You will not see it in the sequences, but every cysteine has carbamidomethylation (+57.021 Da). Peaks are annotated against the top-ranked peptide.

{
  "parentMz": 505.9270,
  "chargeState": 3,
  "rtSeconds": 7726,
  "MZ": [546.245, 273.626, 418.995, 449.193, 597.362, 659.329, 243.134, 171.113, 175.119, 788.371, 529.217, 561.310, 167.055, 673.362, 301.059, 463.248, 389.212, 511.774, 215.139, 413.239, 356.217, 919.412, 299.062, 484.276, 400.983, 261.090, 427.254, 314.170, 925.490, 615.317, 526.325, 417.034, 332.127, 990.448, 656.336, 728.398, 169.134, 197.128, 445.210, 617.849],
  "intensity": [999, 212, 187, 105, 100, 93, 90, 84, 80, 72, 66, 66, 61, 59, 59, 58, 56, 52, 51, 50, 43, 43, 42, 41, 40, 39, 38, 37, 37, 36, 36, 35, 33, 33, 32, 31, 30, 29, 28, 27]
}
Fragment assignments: 171.113 = b2 | 175.119 = y1 | 215.139 = internal-LE-CO | 243.134 = internal-LE | 261.090 = internal-ME | 273.626 = y4++ | 314.170 = internal-ELA | 332.127 = internal-AME | 356.217 = internal-LEL | 413.239 = b4 | 427.254 = internal-LELA | 445.210 = internal-ELAM | 449.193 = y3 | 526.325 = b5 | 529.217 = y4-NH3 | 546.245 = y4 | 597.362 = b6 | 659.329 = y5 | 728.398 = b7 | 788.371 = y6 | 919.412 = y7 | 990.448 = y8
What it could be:
* AVLELAMEIPNCR	99%
Mass error: +0.4 ppm
Cleavages seen: 9 of 12
Species: Aquifex aeolicus
Measured neutral mass: 1514.759 Da
Residues the ladder does not order: A1-V2, L3-E4, N11-C12

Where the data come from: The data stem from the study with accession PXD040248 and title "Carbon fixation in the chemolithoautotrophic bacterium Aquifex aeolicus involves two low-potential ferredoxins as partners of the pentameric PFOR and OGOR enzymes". Source species: Aquifex aeolicus. Sample conditions: strain: VF5; material: cells; medium: SME mineral medium with thiosulfate under H2/CO2; time: late exponential phase; extract: total protein extract (5% SDS), S-Trap digestion. Enzyme: trypsin. Note that the data were acquired on Q Exactive with HCD fragmentation.